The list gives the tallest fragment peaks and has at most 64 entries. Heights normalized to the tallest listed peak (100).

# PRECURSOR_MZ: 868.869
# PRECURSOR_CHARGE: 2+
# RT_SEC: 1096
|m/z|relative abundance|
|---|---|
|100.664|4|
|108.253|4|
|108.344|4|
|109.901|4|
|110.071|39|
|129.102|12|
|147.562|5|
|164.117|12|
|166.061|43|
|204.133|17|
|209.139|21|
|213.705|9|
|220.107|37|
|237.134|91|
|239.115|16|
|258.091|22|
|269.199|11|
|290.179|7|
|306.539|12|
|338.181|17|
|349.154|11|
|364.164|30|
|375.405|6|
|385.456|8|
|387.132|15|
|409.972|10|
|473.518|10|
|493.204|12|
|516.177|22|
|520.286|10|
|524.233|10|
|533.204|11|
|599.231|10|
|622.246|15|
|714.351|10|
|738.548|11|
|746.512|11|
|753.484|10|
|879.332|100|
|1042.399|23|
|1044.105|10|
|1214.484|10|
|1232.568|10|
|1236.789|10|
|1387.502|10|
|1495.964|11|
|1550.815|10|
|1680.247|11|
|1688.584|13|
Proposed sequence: VHTGQTAYPC(cam)EEC(cam)GK
Match confidence: very high, 99%
Chemical formula: C71H109N21O26S2
Matched intensity: 57%
Bond coverage: 9 of 14
Order not fixed by the main ion series: V1-H2, G4-Q5, T6-A7, P9-C10, G14-K15
Fragment assignments: [(879.332, "y7"), (237.134, "b2"), (110.071, "imm. H"), (364.164, "y3"), (1042.399, "y8"), (258.091, "PC(cam) internal"), (516.177, "PC(cam)EE internal"), (209.139, "a2"), (338.181, "b3"), (204.133, "y2"), (239.115, "HT internal"), (387.132, "PC(cam)E internal"), (622.246, "y5"), (129.102, "y1-H2O"), (493.204, "y4"), (599.231, "y10-NH3 2+"), (1214.484, "y10")]

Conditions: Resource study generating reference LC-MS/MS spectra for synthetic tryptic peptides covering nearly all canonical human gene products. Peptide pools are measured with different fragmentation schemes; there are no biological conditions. Experimental condition: run type: standard. Fragment ions were generated by HCD. No biological sample was used; the peptides were synthesised.